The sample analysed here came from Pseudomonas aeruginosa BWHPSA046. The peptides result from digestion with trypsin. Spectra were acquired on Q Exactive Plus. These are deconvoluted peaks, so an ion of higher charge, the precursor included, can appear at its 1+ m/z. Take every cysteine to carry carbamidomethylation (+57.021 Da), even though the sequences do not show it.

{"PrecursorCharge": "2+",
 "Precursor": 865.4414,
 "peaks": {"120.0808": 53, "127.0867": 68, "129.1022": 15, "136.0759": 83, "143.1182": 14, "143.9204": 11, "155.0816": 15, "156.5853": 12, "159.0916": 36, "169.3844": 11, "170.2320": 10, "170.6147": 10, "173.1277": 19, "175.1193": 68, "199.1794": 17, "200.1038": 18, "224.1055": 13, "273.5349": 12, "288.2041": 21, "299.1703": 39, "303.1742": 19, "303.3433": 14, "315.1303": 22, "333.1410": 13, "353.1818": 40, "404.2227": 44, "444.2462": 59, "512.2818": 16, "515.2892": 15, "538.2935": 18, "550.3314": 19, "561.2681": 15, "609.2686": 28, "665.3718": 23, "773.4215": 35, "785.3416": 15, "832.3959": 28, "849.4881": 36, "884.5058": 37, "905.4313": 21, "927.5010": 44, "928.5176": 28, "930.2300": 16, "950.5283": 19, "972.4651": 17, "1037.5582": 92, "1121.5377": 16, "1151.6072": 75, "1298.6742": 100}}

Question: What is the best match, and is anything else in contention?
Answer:
1. TSSGVFNSTAIDYVLR, near certain

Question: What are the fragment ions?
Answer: 175.12 [y1] | 288.20 [y2] | 550.33 [y4] | 665.37 [y5] | 849.49 [y7] | 950.53 [y8] | 1037.56 [y9] | 1151.61 [y10] | 1298.67 [y11] | 333.14 [b4] | 315.13 [b4-H2O] | 561.27 [b6-H2O] | 120.08 [Imm-F] | 136.08 [Imm-Y]

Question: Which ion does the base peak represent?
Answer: Peak at m/z 1298.6742, assigned y11: the last 11 residues (FNSTAIDYVLR), charge 1+.

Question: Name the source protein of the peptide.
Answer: Cysteine hydrolase (DT376_30975, A0A367M0U7), residues 131 to 146; the same sequence is also encoded elsewhere (other genes: 5).